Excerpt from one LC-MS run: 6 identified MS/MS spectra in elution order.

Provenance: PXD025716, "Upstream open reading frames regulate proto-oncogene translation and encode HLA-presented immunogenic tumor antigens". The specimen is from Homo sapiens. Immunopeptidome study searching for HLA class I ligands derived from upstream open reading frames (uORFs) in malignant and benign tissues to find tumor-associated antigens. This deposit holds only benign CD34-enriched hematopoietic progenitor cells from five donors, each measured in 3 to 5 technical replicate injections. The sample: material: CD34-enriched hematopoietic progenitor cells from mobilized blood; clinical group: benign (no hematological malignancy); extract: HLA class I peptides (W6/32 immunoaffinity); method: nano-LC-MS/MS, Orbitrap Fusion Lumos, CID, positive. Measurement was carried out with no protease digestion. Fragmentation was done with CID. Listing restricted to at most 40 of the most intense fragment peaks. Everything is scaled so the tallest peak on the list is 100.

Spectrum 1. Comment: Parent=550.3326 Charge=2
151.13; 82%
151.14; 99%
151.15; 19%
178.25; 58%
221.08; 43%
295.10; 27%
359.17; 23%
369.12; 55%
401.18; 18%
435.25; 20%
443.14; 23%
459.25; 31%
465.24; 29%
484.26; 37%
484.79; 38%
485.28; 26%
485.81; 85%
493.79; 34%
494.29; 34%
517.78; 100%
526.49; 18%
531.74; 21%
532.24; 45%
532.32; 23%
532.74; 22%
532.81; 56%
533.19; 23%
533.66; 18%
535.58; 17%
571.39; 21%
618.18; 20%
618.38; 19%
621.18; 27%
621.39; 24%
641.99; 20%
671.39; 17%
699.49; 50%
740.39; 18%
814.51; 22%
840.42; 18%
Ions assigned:
401.18: b3
435.25: b7 2+
484.79: b8 2+
485.81: y8 2+
571.39: y5
699.49: y6
814.51: y7
Leading candidate: ERDKALRVL 0.99
Share of listed intensity explained: 18%; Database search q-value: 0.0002; Source protein: tRNA (uracil-5-)-methyltransferase homolog A (TRMT2A, Q8IZ69); Observed mass: 1098.651 Da

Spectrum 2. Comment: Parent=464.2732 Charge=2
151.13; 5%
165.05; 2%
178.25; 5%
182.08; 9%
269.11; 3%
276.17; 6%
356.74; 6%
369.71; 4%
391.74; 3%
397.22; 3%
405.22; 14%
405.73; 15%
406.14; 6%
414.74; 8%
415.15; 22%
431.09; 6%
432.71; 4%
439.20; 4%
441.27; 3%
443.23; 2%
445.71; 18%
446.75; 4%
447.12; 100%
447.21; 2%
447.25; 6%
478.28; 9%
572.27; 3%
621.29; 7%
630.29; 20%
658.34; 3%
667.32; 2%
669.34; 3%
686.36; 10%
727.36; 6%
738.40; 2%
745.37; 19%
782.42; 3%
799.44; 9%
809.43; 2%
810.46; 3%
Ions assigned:
397.22: b7-NH3 2+
405.73: b7 2+
669.34: y6-NH3
686.36: y6
782.42: y7-NH3
799.44: y7
810.46: b7
Leading candidate: KLGFINHV 0.90
Share of listed intensity explained: 13%; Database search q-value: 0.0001; Source protein: Engulfment and cell motility protein 1 (ELMO1, Q92556); Observed mass: 926.532 Da

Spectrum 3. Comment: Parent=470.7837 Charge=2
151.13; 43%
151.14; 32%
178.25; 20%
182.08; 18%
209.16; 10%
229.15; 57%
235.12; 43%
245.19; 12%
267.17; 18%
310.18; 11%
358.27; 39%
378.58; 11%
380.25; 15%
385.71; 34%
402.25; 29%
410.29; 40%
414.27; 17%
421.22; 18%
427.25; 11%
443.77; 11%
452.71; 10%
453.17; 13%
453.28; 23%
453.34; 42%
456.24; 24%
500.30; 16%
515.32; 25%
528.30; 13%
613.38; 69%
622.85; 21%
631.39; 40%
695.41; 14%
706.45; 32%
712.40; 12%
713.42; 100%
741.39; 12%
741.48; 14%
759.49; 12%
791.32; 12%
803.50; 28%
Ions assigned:
182.08: y1
235.12: b2
310.18: y2
380.25: b7 2+
402.25: y7 2+
500.30: b5-H2O
613.38: b6-H2O
631.39: b6
706.45: y6
741.48: b7-H2O
759.49: b7
803.50: y7
Leading candidate: HPGLILKY 0.99
Share of listed intensity explained: 32%; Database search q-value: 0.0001; Source protein: Calcineurin-binding protein cabin-1 (CABIN1, Q9Y6J0); Observed mass: 939.553 Da

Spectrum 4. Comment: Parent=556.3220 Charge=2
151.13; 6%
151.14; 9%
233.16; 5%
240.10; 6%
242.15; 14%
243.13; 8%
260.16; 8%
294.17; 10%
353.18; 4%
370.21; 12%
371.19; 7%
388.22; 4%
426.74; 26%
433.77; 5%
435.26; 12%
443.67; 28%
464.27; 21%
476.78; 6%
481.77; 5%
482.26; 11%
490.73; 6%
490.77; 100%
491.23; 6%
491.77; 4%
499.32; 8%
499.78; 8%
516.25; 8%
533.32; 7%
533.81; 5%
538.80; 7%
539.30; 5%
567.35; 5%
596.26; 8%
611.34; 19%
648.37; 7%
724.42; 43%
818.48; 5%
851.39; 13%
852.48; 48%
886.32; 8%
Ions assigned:
242.15: y2-H2O
243.13: y2-NH3
260.16: y2
294.17: b2
370.21: y3-H2O
371.19: y3-NH3
388.22: y3
426.74: b7 2+
464.27: b4
481.77: b8-H2O 2+
482.26: b8-NH3 2+
490.77: b8 2+
611.34: b5
648.37: y5
724.42: b6
818.48: y7
852.48: b7
Leading candidate: HRGLFIQQL 0.99
Share of listed intensity explained: 66%; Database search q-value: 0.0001; Source protein: Death-associated protein kinase 1 (DAPK1, P53355); Observed mass: 1110.629 Da

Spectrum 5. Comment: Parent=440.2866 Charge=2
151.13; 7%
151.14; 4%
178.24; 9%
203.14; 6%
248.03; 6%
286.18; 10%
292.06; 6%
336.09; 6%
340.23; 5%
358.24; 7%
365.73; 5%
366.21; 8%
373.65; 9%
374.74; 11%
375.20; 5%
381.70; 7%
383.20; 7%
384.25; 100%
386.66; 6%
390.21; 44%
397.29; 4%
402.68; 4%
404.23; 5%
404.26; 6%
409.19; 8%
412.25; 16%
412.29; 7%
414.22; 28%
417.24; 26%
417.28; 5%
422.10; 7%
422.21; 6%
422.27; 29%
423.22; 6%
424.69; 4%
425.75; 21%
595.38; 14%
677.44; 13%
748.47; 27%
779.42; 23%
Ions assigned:
203.14: y2
365.73: b7-H2O 2+
374.74: b7 2+
677.44: b6
748.47: b7
Leading candidate: LHLLTVAL 0.90
Share of listed intensity explained: 12%; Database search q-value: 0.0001; Source protein: Golgi-specific brefeldin A-resistance guanine nucleotide exchange factor 1 (GBF1, Q92538); Observed mass: 878.559 Da

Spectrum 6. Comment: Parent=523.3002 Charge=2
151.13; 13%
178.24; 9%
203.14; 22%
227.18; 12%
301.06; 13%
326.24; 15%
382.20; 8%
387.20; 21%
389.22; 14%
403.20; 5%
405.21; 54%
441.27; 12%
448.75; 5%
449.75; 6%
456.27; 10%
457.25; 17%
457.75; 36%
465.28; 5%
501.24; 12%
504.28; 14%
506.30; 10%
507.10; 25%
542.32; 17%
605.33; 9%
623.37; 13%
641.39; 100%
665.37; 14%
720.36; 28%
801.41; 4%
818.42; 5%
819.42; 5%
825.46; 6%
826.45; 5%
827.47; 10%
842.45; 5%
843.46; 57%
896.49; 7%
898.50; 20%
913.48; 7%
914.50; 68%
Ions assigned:
227.18: b2
326.24: b3
441.27: b4
605.33: y5
720.36: y6
801.41: y7-H2O
819.42: y7
896.49: b8-H2O
914.50: b8
Leading candidate: LLVDQPFTL 0.99
Share of listed intensity explained: 22%; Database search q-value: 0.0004; Source protein: Dual E2 ubiquitin-conjugating enzyme/E3 ubiquitin-protein ligase BIRC6 (BIRC6, Q9NR09); Observed mass: 1044.586 Da